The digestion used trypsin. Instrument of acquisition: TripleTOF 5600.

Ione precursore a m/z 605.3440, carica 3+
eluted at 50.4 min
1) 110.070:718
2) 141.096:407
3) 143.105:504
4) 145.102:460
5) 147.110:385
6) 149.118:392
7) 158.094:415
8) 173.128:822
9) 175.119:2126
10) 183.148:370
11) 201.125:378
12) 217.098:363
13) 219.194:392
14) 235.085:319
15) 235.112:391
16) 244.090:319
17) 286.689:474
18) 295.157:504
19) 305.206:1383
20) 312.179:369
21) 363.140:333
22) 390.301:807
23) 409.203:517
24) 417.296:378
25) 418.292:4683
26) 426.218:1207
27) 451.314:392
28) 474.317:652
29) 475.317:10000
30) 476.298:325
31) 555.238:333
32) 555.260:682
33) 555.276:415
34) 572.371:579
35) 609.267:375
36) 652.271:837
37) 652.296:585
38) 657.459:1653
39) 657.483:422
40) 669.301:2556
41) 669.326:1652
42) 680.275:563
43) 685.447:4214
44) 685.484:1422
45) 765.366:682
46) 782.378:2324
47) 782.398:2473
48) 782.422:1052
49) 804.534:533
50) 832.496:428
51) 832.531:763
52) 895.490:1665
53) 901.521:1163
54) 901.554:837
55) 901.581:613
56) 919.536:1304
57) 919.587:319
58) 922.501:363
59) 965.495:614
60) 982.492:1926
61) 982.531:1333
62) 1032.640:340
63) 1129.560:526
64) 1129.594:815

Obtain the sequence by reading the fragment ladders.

Since the precursor at m/z 605.3440 has charge 3+, its neutral mass is 1813.010 Da.

Reading the y ions from the C-terminus, with water plus a proton (19.018) as the start:
y1 175.119: +156.101 = R
y2 312.179: +137.060 = H
y3 426.218: +114.039 = N
y4 555.260: +129.042 = E
y5 669.301: +114.041 = N
y6 782.398: +113.097 = L/I
y7 895.490: +113.092 = L/I
Last y ion to MH+: 918.53 = residues left unassigned

b ladder, starting at 1.007 for a proton, read from the N-terminus:
b1 418.292: +417.285 = L/I with the terminal +304.21
b2 475.317: +57.025 = G
b3 572.371: +97.054 = P
b4 685.447: +113.076 = L/I
b5 832.531: +147.084 = F
b7 1032.640: +200.109 = a mass that would fit L/I + S, or T + V

From b 832.531, y 895.490 and the neutral mass: 87.00 = S

[iTRAQ8plex]-LGPLFSLLNENHR matches; calculated mass 1813.015 Da. Telling L from I takes more than these masses.

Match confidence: 99%
Fragment annotation:
ion	m/z
b2+	475.32
b1+	418.29
b4+	685.45
y5+	669.30
y6+	782.40
y1+	175.12
y8+	982.49
y7+	895.49
a4+	657.46
y3+	426.22
y5-NH3+	652.27
b6-H2O+	901.55
a1+	390.30
b5+	832.53
imm H	110.07
y4+	555.26
y6-NH3+	765.37
y8-NH3+	965.50
b3+	572.37
y9+	1129.56
y2-NH3+	295.16
y1-NH3+	158.09
y2+	312.18
b7+	1032.64
internal NE	244.09